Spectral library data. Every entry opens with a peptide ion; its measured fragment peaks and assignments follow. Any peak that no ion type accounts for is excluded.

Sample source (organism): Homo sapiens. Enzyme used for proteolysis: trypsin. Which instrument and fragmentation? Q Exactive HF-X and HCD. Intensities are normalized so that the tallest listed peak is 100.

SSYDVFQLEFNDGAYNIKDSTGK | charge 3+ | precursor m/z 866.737
187.107/24 y2-NH3
320.124/38 b3-H2O
366.128/24 int(SYD)
392.211/31 y4
435.151/20 b4-H2O
453.160/100 b4
507.240/36 y5
524.235/26 a5
534.221/32 b5-H2O
552.229/33 b5
635.332/47 y6
821.369/19 y15-NH3++
829.881/42 y15++
845.419/26 y8-NH3
862.455/27 y8
886.424/66 y16++
941.449/26 y17-H2O++
941.945/49 y17-NH3++
950.456/25 y17++
1025.524/56 y9
1153.577/52 y11
1268.604/26 y12
1382.643/43 y13
1529.713/33 y14
1658.741/24 y15
Confidence: 99%

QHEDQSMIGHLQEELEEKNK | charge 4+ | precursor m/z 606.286
248.114/32 b2-H2O
249.098/58 b2-NH3
261.155/53 y2
308.170/40 int(IGH)
380.713/35 y6++
492.186/33 b4-H2O
493.172/31 b4-NH3
510.192/36 b4
518.294/51 y4
601.791/43 prec-H2O++++
602.035/77 prec-NH3++++
602.284/57 prec-NH3++++ M+1
647.335/90 y5
694.311/43 b12-NH3++
698.857/46 y11++
707.275/33 b6-H2O
708.245/42 b6-NH3
727.367/100 y12++
742.406/44 y6-H2O
758.832/50 b13-NH3++
759.337/52 b19+++
760.431/47 y6
783.905/93 y13++
822.855/32 b14-H2O++
823.349/69 b14-NH3++
849.425/34 y14++
892.949/40 y15++
Confidence: 99%